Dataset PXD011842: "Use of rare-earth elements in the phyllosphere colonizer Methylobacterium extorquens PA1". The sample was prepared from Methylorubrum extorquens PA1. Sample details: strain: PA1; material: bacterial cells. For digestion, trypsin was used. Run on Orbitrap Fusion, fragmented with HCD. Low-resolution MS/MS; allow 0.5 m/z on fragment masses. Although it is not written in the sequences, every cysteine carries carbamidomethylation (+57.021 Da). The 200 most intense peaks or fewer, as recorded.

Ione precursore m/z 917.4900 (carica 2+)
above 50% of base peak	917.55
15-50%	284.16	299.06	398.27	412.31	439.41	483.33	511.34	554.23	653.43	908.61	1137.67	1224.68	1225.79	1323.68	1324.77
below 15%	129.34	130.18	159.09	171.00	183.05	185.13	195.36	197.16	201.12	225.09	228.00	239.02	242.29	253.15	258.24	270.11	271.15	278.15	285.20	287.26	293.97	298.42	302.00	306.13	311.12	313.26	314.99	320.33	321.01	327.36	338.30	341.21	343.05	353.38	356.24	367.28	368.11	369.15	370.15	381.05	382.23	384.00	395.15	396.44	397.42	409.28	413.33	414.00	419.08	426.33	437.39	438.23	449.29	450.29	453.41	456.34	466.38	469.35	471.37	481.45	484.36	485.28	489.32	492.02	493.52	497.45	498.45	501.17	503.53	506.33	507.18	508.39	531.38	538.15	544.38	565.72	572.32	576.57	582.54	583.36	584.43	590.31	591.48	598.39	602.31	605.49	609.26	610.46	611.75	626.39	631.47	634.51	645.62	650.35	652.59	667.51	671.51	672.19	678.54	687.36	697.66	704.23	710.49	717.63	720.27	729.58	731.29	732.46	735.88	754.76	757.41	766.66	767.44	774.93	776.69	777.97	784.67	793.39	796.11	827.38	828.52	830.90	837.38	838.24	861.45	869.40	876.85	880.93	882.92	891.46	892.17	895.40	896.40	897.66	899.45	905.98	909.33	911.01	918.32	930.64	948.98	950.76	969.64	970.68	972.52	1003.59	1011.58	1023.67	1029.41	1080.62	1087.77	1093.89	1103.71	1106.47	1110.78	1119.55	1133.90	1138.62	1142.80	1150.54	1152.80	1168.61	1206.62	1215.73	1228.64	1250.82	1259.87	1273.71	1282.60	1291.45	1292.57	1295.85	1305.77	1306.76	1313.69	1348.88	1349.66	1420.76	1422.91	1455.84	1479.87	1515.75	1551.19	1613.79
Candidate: GIIAGVVSGGDAALVDYTR
Est. probability: 0.99
PTMs: none
Chemical formula: C80H132N22O27
Calculated mass: 1832.9632 Da
Share of listed intensity explained: 26%
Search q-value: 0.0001
Source protein: Histidinol dehydrogenase (hisD, A0AAX3WNW1)
Residues: 35-53
Observed mass: 1832.965 Da
Fragment matches: 439.41 is y3+ | 554.23 is y4+ | 653.43 is y5+ | 766.66 is y6+ | 837.38 is y7+ | 1023.67 is y9+ | 1080.62 is y10+ | 1137.67 is y11+ | 1224.68 is y12+ | 1323.68 is y13+ | 1422.91 is y14+ | 1479.87 is y15+ | 284.16 is b3+ | 412.31 is b5+ | 511.34 is b6+ | 610.46 is b7+ | 697.66 is b8+ | 327.36 is a4+ | 582.54 is a7+ | 838.24 is y7+ iso1 | 1138.62 is y11+ iso1 | 1225.79 is y12+ iso1 | 1324.77 is y13+ iso1